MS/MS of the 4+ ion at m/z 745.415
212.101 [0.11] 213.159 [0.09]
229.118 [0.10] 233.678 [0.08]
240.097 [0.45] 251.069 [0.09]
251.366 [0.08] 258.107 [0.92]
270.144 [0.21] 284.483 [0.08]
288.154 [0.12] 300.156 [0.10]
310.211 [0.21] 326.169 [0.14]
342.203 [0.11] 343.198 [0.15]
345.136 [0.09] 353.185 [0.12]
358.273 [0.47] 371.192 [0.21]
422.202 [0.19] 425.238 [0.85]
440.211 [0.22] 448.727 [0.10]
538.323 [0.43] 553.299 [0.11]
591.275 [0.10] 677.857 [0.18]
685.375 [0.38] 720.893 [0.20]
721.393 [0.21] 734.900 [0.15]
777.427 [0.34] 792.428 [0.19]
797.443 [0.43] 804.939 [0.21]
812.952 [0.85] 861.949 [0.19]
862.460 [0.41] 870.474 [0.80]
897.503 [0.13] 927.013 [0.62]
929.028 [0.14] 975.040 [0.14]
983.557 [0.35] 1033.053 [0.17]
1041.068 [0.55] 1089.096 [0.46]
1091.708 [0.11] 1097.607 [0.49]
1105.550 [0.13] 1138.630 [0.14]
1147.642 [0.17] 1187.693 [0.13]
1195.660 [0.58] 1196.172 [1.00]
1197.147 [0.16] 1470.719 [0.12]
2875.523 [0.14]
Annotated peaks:
internal-PN: 212.101
internal-VL: 213.159
internal-LD: 229.118
internal-QE-H2O: 240.097
internal-QE: 258.107
b3-H2O: 270.144
b3: 288.154
internal-IDA: 300.156
internal-LPV: 310.211
internal-LDL: 342.203
b4-H2O: 371.192
internal-PVLD: 425.238
internal-PVLDL: 538.323
y11^2+: 685.375
y12^2+: 720.893
y12^2+ M+1: 721.393
y13^2+: 777.427
y21^3+: 797.443
y14^2+: 812.952
y15-NH3^2+: 861.949
y15^2+: 870.474
y16^2+: 927.013
y17-NH3^2+: 975.040
y17^2+: 983.557
y18^2+: 1041.068
y19-NH3^2+: 1089.096
y19^2+: 1097.607
y20-NH3^2+: 1138.630
y21^2+: 1195.660
y21^2+ M+1: 1196.172
Interpretation: SISTSLPVLDLIDAIAPNAVRQEMIRR (good, 90%)
Modifications: none
Monoisotopic mass: 2977.6383 Da
Explained intensity: 72%
Bonds covered: 11 of 26
Protein: Plastin-1 (PLS1, Q14651)
Protein positions: 546-572
Organism: Homo sapiens

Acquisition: The sample was sourced from Homo sapiens. Recorded for this sample: material: colon mucosa biopsy (sigmoid); clinical group: ulcerative colitis (non-inflamed tissue); method: nanoLC C18, Q Exactive Plus, positive DDA, label-free. The digesting enzyme was trypsin. Fragmentation was carried out by HCD.